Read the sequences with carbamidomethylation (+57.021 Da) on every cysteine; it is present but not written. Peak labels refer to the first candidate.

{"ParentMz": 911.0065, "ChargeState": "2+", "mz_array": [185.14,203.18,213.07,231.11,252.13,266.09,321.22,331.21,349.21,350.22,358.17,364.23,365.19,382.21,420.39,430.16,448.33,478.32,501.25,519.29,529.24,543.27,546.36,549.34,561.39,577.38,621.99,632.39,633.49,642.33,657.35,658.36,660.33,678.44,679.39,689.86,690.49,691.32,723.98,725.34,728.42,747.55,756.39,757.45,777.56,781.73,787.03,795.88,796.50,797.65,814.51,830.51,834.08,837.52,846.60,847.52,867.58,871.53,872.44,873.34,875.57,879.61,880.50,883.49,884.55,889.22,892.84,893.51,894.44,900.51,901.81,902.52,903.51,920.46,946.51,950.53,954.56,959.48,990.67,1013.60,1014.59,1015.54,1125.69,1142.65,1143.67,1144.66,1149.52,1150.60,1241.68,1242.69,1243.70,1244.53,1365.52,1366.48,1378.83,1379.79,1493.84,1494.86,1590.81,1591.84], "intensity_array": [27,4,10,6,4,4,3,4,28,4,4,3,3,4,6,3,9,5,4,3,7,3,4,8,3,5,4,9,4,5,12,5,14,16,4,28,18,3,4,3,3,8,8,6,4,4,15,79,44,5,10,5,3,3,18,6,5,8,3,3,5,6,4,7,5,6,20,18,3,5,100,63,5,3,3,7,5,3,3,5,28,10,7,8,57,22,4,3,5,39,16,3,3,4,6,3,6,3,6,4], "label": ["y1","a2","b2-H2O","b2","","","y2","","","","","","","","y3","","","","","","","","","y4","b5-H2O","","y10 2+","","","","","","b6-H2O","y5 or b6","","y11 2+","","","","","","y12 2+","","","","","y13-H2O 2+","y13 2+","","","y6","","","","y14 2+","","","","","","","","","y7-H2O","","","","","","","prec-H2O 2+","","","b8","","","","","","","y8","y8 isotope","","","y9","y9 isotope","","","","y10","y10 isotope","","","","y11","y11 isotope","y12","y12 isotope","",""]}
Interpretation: ETPDK(+8)VELSK(+8)EEVK(+8)R(+10), very strong
Mods: a heavy SILAC label on K5, a heavy SILAC label on K10, a heavy SILAC label on K14 and a heavy SILAC label on R15; Formula: C52[13C]24H131N11[15N]10O28; Precursor error: +0.2 ppm; Backbone bonds with an ion: 13 of 14; Protein: Periodic tryptophan protein 1 homolog (PWP1, Q13610); Residues: 20-34; Protein's organism: Homo sapiens; Precursor neutral mass: 1819.998 Da; Stretches of unproven order: K10-E11

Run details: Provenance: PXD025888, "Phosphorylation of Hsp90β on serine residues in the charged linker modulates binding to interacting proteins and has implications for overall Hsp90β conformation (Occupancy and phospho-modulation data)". The analysed material came from Homo sapiens. Mass spectrometer: Orbitrap Fusion. Low-resolution MS/MS; allow 0.5 m/z on fragment masses.